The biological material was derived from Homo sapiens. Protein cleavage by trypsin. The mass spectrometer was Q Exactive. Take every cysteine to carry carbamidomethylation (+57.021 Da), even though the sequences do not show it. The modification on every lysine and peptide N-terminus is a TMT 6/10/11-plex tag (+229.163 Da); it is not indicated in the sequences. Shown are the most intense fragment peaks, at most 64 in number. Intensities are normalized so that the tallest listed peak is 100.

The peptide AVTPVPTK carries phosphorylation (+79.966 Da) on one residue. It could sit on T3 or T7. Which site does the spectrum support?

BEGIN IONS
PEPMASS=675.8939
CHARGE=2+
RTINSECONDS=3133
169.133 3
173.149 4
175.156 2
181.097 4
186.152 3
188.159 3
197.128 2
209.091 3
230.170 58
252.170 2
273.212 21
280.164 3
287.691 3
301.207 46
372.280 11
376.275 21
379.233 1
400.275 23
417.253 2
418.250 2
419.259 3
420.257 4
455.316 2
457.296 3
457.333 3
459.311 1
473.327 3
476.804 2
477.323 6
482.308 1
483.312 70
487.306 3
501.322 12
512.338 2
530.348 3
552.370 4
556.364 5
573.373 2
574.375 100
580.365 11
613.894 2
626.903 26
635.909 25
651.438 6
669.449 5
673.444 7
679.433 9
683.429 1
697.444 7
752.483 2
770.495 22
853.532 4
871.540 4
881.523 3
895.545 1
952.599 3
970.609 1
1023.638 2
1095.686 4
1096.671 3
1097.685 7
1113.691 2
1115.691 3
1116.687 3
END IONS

For y3 at 574.375, y4 at 673.444 and y5 at 770.495, T3 gives a match and placement on T7 gives none. The modification is assigned to T3: AVT[Phospho]PVPTK.

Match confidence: 0.99
Labelled peaks: [(169.133, "internal PV-CO"), (197.128, "internal PV"), (230.170, "cleaved tag"), (273.212, "a1"), (301.207, "b1"), (372.280, "a2"), (376.275, "y1"), (400.275, "b2"), (459.311, "y2-H2O"), (476.804, "y7-H3PO4(2+)"), (477.323, "y2"), (483.312, "b3-H3PO4"), (556.364, "y3-H2O"), (574.375, "y3"), (580.365, "b4-H3PO4"), (626.903, "p-H3PO4(2+)"), (673.444, "y4"), (679.433, "b5-H3PO4"), (752.483, "y5-H2O"), (770.495, "y5"), (853.532, "y6-H3PO4"), (952.599, "y7-H3PO4")]